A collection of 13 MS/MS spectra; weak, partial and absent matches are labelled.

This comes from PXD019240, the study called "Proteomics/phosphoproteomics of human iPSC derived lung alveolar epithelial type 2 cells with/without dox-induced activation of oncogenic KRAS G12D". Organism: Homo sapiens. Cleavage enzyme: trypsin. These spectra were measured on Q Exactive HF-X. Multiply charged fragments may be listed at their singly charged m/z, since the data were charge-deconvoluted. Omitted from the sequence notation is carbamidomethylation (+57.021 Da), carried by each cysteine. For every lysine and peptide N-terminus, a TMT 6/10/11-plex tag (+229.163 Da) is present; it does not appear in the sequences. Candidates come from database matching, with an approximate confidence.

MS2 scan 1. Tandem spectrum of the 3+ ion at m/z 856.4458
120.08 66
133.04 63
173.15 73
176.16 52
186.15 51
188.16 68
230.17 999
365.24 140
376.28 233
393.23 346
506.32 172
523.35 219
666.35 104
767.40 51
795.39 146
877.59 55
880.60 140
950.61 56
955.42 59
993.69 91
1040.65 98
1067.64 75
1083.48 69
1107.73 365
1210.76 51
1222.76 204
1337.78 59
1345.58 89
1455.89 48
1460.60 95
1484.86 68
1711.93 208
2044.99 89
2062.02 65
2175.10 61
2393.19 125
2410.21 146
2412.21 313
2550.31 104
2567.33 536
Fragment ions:
120.08	imm F
133.04	imm C(cam)
230.17	cleaved tag
365.24	a1+
376.28	y1+
393.23	b1+
506.32	b2+
523.35	y2+
666.35	b3+
767.40	a4+
795.39	b4+
880.60	y3+
955.42	b5+
993.69	y4+
1083.48	b6+
1107.73	y5+
1222.76	y6+
1337.78	y7+
1345.58	b8+
1460.60	b9+
1484.86	y8+
2044.99	b12+
2062.02	y12+
2175.10	y13+
2567.33	prec+
Ranked matches: {"YLCECQFDDNLKFK": "firm"}
Precursor mass error: -0.5 ppm

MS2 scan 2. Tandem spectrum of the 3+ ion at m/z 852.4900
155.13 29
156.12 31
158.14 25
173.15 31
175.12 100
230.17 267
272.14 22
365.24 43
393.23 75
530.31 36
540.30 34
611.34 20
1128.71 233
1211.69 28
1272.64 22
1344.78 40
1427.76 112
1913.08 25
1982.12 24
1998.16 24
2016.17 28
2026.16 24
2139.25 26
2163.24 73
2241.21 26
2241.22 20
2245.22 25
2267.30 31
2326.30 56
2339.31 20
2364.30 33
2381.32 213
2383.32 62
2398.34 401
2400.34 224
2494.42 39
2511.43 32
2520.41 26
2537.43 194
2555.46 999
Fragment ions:
175.12	y1+
230.17	cleaved tag
272.14	y2-NH3+
365.24	a1+
393.23	b1+
530.31	y4+
540.30	b2+
611.34	b3+
1128.71	y7+
1211.69	b6+
1344.78	y9+
1427.76	b8+
1913.08	b10+
1998.16	y13-H2O+
2016.17	y13+
2026.16	b11+
2139.25	b12+
2163.24	y14+
2267.30	b13+
2555.46	prec+
Ranked matches: {"YFANKETDKQILQNR": "firm"}
Precursor mass error: +0.2 ppm

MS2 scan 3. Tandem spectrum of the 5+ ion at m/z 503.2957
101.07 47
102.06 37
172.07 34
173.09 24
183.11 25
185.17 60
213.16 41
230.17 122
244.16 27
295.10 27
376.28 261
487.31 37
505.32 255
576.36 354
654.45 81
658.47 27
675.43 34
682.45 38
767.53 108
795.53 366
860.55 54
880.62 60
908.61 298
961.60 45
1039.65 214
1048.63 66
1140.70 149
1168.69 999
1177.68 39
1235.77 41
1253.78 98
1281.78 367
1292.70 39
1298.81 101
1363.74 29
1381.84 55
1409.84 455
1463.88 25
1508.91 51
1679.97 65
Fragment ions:
101.07	imm Q
102.06	imm E
172.07	NG internal
230.17	cleaved tag
244.16	y2-H2O++
376.28	y1+
487.31	y2-H2O+
505.32	y2+
576.36	y3+
658.47	b2+
675.43	y4+
767.53	a3+
795.53	b3+
880.62	a4+
908.61	b4+
1039.65	b5+
1140.70	a6+
1168.69	b6+
1253.78	a7+
1281.78	b7+
1381.84	a8+
1409.84	b8+
1508.91	b9+
1679.97	b11+
Ranked matches: {"KAHLMEIQVNGGTVAEK": "firm"}
Precursor mass error: -1.2 ppm

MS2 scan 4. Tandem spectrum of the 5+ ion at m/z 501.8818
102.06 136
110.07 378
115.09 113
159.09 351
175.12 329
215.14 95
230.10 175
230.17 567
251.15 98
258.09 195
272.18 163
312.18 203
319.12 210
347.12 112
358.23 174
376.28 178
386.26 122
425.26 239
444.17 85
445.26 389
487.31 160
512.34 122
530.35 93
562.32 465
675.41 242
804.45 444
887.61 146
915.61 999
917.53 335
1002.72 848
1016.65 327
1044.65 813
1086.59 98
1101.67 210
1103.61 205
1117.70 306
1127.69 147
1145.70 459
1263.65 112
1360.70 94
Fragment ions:
102.06	imm E
110.07	imm H
159.09	imm W
175.12	y1+
230.10	PC-CO internal
230.17	cleaved tag
251.15	IH internal
258.09	PC internal
312.18	y2+
319.12	CW-CO internal
347.12	CW internal
358.23	b1+
425.26	y3+
444.17	PCW internal
445.26	b2+
487.31	KE internal
530.35	a3+
562.32	y4+
675.41	y5+
804.45	y6+
887.61	a4+
915.61	b4+
917.53	y7+
1016.65	a5+
1044.65	b5+
1086.59	y8-NH3+
1103.61	y8+
1117.70	a6+
1127.69	b6-H2O+
1145.70	b6+
1263.65	y9+
1360.70	y10+
Ranked matches: {"QSIKETPCWIEIHLHR": "firm"}
Precursor mass error: -0.1 ppm

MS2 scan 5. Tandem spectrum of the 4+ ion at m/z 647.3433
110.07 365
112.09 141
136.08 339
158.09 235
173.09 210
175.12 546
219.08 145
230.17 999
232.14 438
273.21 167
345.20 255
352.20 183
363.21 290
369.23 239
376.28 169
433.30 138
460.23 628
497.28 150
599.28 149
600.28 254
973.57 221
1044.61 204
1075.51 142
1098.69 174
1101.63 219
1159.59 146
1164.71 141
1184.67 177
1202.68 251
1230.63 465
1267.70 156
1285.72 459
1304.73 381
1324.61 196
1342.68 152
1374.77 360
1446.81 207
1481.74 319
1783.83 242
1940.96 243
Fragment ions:
112.09	imm R-NH3
158.09	y1-NH3+
175.12	y1+
230.17	cleaved tag
352.20	y3-NH3+
369.23	y3+
497.28	y4+
973.57	b5+
1044.61	b6+
1101.63	b7+
1184.67	b8-H2O+
1202.68	b8+
1285.72	b9-H2O+
1374.77	b10+
Ranked matches: {"GEKEAAGTTAAAGTGGATEQPPR": "good"}
Precursor mass error: -0.4 ppm

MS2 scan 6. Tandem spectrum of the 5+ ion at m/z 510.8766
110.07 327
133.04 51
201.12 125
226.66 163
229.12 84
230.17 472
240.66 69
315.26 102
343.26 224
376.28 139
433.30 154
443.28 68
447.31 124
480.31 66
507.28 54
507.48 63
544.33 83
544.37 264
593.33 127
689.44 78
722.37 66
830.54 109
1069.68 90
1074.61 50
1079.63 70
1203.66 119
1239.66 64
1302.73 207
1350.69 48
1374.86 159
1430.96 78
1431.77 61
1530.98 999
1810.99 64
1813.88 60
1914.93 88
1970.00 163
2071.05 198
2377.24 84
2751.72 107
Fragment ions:
110.07	imm H
133.04	imm C(cam)
230.17	cleaved tag
240.66	b2++
315.26	a1+
343.26	b1+
376.28	y1+
433.30	y2+
480.31	b2+
507.28	prec-H2O^5
507.48	prec-NH3^5
593.33	y3+
722.37	y4+
1079.63	y5+
1239.66	y6+
1350.69	y7-NH3+
1810.99	b11-H2O+
1970.00	y12+
2071.05	y13+
Ranked matches: {"IHTGERPYQCKECGK": "firm"}
Precursor mass error: +0.6 ppm

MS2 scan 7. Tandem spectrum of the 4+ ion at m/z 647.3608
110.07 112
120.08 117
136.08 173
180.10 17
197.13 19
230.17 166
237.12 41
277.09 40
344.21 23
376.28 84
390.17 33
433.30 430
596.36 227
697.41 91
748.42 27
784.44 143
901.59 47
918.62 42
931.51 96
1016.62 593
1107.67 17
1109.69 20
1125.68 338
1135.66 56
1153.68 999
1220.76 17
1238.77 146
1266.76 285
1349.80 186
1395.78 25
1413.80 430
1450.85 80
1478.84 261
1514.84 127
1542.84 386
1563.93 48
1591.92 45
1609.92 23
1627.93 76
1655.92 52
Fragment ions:
110.07	imm H
120.08	imm F
136.08	imm Y
230.17	cleaved tag
277.09	M(ox)E internal
344.21	b1+
376.28	y1+
390.17	IM(ox)E internal
433.30	y2+
596.36	y3+
697.41	y4+
784.44	y5+
901.59	b4+
931.51	y6+
1016.62	b5+
1125.68	a6+
1135.66	b6-H2O+
1153.68	b6+
1238.77	a7+
1266.76	b7+
1349.80	b8-CH4SO+
1395.78	b8-H2O+
1413.80	b8+
1478.84	b9-CH4SO+
1514.84	a9+
1542.84	b9+
1591.92	b10-CH4SO+
1627.93	a10+
1655.92	b10+
Ranked matches: {"NVTKDHIM(ox)EIFSTYGK": "firm"}
Precursor mass error: +0.3 ppm

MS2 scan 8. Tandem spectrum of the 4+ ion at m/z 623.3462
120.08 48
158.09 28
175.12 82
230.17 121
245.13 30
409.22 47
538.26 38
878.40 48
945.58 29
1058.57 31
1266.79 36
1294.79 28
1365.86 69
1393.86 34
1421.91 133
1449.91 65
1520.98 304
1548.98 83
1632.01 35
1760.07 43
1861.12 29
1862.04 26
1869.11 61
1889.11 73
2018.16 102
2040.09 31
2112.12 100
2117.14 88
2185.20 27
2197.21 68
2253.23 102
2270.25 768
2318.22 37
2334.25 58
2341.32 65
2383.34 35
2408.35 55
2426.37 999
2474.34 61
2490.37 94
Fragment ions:
120.08	imm F
158.09	y1-NH3+
175.12	y1+
230.17	cleaved tag
245.13	y2-NH3+
409.22	y3+
538.26	y4+
878.40	y7-CH4SO+
945.58	b5+
1421.91	a7+
1449.91	b7+
1520.98	a8+
1548.98	b8+
1632.01	b9-CH4SO+
1760.07	b10-CH4SO+
1889.11	b11-CH4SO+
2018.16	b12-CH4SO+
2490.37	prec+
Ranked matches: {"TAKGEKFVM(ox)QEEFSR": "good"}
Precursor mass error: +0.0 ppm

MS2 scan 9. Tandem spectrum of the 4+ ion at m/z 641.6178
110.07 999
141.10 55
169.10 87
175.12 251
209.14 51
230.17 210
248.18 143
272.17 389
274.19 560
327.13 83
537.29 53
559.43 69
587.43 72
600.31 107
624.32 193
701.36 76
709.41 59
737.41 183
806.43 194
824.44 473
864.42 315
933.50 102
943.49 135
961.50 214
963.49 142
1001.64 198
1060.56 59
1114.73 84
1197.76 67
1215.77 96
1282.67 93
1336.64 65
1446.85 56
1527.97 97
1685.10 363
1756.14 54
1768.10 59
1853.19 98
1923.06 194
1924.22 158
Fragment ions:
230.17	cleaved tag
1446.85	y10+
Ranked matches: {"VASGSTATAAAGPSCALKAGK": "tentative", "SPAGPAATPAQAQAASTPRKAR": "speculative"}
Different peptides fit this precursor.

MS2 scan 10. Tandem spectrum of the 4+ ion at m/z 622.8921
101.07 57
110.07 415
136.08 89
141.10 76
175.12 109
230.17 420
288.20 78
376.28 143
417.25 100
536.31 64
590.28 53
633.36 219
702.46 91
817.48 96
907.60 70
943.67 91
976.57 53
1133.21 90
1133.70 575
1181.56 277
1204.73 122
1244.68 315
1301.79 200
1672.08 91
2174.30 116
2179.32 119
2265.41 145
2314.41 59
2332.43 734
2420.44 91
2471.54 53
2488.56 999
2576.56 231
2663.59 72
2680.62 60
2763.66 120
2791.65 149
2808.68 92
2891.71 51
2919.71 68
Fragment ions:
230.17	cleaved tag
376.28	y1+
702.46	b2+
817.48	b3+
943.67	y4+
1672.08	y9+
2488.56	prec+
Ranked matches: {"KDDGENAKPIKK": "good"}
Precursor mass error: -0.2 ppm

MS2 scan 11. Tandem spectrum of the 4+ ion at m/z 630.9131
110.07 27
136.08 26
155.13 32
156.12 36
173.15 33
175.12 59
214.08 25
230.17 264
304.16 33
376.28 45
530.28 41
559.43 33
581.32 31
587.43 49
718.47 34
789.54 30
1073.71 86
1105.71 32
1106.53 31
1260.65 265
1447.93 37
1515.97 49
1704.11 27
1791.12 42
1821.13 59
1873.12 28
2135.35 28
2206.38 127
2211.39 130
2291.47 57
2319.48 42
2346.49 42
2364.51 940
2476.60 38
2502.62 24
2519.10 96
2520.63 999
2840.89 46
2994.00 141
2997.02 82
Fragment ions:
230.17	cleaved tag
376.28	y1+
559.43	a1+
587.43	b1+
718.47	b2+
789.54	a3+
1073.71	y6+
1447.93	b7+
1704.11	y10+
2520.63	prec+
Ranked matches: {"KMVATTKPKATAK": "good"}
Precursor mass error: +0.9 ppm

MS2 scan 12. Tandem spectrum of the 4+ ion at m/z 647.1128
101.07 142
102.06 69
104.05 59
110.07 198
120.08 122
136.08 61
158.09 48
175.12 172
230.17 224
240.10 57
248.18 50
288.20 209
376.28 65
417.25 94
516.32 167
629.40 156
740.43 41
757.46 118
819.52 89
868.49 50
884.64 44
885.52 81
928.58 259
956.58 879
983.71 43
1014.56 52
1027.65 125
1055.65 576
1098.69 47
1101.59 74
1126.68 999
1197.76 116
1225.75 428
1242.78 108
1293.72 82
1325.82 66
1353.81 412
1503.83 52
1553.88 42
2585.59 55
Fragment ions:
101.07	imm Q
102.06	imm E
104.05	imm M
110.07	imm H
158.09	y1-NH3+
175.12	y1+
230.17	cleaved tag
288.20	y2+
417.25	y3+
516.32	y4+
629.40	y5+
740.43	y6-NH3+
757.46	y6+
819.52	b3+
868.49	y7-NH3+
885.52	y7+
928.58	a4+
956.58	b4+
1014.56	y8+
1027.65	a5+
1055.65	b5+
1098.69	a6+
1101.59	y9+
1126.68	b6+
1197.76	a7+
1225.75	b7+
1325.82	a8+
1353.81	b8+
1553.88	b10-H2O+
Ranked matches: {"KMTHVAVQMSEQQLVELR": "firm"}
Precursor mass error: -0.5 ppm

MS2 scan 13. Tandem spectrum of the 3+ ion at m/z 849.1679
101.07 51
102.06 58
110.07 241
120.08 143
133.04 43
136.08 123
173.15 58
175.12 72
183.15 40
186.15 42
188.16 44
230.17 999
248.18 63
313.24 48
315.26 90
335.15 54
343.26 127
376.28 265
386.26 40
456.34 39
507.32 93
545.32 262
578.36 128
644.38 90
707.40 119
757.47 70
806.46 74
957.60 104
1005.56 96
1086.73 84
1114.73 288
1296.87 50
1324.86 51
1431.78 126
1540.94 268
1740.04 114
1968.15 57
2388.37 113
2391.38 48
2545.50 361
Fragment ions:
101.07	imm Q
102.06	imm E
230.17	cleaved tag
315.26	a1+
343.26	b1+
376.28	y1+
507.32	y2+
545.32	b3+
578.36	y3+
644.38	b4+
707.40	y4+
757.47	b5+
806.46	y5+
1005.56	y7+
1086.73	a6+
1114.73	b6+
1296.87	a8+
1324.86	b8+
1431.78	y11+
1540.94	b10+
1740.04	b12+
1968.15	b14+
2545.50	prec+
Ranked matches: {"LSDVLKPLTDAQVEAMK": "firm"}
Precursor mass error: +0.5 ppm